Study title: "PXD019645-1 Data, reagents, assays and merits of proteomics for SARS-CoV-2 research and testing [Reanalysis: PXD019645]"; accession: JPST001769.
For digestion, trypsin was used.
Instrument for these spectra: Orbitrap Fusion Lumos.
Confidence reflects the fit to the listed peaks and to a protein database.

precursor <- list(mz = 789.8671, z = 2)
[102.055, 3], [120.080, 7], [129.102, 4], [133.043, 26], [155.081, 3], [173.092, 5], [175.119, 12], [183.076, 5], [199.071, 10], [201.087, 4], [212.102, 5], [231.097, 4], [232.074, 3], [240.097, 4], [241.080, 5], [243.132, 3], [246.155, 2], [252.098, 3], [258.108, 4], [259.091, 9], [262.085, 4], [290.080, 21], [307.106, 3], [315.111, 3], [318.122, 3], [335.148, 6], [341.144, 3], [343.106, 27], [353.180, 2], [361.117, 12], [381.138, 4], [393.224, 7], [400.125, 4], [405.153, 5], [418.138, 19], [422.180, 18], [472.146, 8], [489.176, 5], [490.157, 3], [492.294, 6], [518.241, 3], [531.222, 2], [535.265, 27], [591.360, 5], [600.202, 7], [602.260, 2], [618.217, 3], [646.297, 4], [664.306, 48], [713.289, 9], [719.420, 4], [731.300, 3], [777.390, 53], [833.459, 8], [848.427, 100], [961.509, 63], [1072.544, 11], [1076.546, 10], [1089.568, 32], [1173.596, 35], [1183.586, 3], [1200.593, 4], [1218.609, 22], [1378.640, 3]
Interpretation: EAC(+57.02)EQLAIELSC(+57.02)R
Chance of being right: 0.99
Calculated monoisotopic mass: 1577.7178 Da | Error: +1.2 ppm | Matched intensity: 80% | Backbone bonds with an ion: 11 of 12 | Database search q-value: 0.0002 | Precursor neutral mass: 1577.720 Da | Residues the ladder does not order: E1-A2
Labelled peaks:
- a1, 102.055
- C(cam) immonium, 133.043
- a2, 173.092
- y1, 175.119
- b2-H2O, 183.076
- b2, 201.087
- int AC(+57.02), 232.074
- int EQ-H2O, 240.097
- int IE, 243.132
- int EQ, 258.108
- int C(+57.02)E-CO, 262.085
- int C(+57.02)E, 290.080
- y2-NH3, 318.122
- y2, 335.148
- b3-H2O, 343.106
- b3, 361.117
- int C(+57.02)EQ-H2O, 400.125
- y3-NH3, 405.153
- int C(+57.02)EQ, 418.138
- y3, 422.180
- b4-H2O, 472.146
- int AC(+57.02)EQ, 489.176
- b4, 490.157
- y4-NH3, 518.241
- int C(+57.02)EQL, 531.222
- y4, 535.265
- b5-H2O, 600.202
- b5, 618.217
- y5-H2O, 646.297
- y5, 664.306
- b6-H2O, 713.289
- b6, 731.300
- y6, 777.390
- y7, 848.427
- y8, 961.509
- y9-NH3, 1072.544
- y9, 1089.568
- y10-H2O, 1200.593
- y10, 1218.609
- y11, 1378.640